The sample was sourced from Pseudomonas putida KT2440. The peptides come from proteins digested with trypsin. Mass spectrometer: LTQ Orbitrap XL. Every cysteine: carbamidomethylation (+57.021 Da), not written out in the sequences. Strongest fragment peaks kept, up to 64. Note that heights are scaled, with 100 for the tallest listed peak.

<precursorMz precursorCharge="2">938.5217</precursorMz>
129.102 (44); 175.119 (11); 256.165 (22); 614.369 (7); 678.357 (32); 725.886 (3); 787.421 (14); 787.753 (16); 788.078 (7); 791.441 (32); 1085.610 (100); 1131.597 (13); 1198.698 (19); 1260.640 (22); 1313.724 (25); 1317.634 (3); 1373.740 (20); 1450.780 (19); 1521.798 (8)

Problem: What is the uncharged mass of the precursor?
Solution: 1875.029 Da = 2 × (m/z − 1.00728).

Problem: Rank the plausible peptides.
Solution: ALAVAHDIPVFQPQTLR
Certainty: secure, 99%

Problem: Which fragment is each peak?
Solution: y1 at 175.119, y5 at 614.369, y9 at 1085.610, y10 at 1198.698, y11 at 1313.724, y12 at 1450.780, y12++ at 725.886, y13 at 1521.798, b3 at 256.165, b7 at 678.357, b8 at 791.441

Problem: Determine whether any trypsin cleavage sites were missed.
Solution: None were missed.

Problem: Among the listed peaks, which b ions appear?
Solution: b3, b7 and b8.